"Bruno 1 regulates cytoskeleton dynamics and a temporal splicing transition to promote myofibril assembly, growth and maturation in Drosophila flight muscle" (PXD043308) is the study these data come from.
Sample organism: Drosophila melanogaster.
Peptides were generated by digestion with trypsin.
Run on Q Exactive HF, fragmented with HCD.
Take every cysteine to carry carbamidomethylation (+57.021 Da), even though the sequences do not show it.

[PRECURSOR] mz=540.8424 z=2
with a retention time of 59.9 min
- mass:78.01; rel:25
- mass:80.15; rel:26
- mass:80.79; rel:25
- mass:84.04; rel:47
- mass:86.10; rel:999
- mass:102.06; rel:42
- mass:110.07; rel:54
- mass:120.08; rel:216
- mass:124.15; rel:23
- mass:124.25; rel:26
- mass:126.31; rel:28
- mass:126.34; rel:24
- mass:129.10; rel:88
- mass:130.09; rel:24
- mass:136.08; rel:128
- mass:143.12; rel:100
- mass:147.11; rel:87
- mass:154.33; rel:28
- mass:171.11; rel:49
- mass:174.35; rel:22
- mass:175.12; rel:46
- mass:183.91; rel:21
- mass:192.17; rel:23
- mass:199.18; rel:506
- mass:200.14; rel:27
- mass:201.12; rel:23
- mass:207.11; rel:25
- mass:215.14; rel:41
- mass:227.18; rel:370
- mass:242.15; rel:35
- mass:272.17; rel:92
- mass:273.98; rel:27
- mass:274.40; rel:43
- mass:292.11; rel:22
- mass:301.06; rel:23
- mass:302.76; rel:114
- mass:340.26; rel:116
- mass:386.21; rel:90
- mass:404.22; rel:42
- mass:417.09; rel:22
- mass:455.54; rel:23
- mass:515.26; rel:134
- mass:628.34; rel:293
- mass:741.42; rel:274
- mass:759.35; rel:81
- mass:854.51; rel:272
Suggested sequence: LLLLLENPR 99%
Modifications: none | Formula: C50H89N13O13 | Monoisotopic mass: 1079.6703 Da | Error: -0.0 ppm | Matched intensity: 68% | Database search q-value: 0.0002 | From protein: RE22408p (SmydA-7, Q5U179) | Residues: 110-118 | Neutral mass: 1079.670 Da | Residues whose order the peaks leave open: none
Fragment matches: {"imm(L/I)": 86.10, "a2": 199.18, "b2": 227.18, "y5": 628.34, "y6": 741.42, "y7": 854.51, "y4": 515.26, "b3": 340.26, "y2": 272.17, "y3": 386.21, "imm(E-H2O)": 84.04, "y1": 175.12, "imm(E)": 102.06}